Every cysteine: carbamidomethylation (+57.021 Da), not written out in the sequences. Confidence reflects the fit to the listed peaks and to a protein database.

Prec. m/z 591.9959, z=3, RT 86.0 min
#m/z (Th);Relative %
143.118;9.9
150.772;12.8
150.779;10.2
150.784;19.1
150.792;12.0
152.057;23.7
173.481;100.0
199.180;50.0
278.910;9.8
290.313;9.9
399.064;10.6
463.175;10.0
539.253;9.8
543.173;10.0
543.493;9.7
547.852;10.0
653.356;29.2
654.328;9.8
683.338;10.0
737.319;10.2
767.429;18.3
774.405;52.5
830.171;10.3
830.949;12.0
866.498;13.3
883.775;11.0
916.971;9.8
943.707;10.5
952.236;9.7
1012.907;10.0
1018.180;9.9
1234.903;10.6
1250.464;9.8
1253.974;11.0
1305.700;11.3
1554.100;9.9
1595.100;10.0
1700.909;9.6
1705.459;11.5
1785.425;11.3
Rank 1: ILGANPDINVYDITKK (strong, 90%)
Chemical formula: C80H132N20O25 | Cleavages seen: 5 of 15 | Protein match: Carboxypeptidase (CHLRE_06g279400v5, A8J1Y2) | Protein positions: 288-303 | Protein's organism: Chlamydomonas reinhardtii | Precursor neutral mass: 1772.966 Da | Order not shown by the fragments: G3-N5, P6-N9, Y11-K16
Annotation:
- a(2), 199.180
- y(11)++, 653.356
- y(6), 767.429
- y(14)++, 774.405
- y(15)++, 830.949
- y(7), 866.498
- y(11), 1305.700

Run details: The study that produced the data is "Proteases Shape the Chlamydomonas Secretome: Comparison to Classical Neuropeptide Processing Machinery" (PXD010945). The sample comes from Chlamydomonas reinhardtii. Sample details: material: soluble secretome of mating gametes; extract: SDS-PAGE gel slice, tryptic digest. The protease used was trypsin. MS/MS on Orbitrap Fusion, fragmentation by HCD.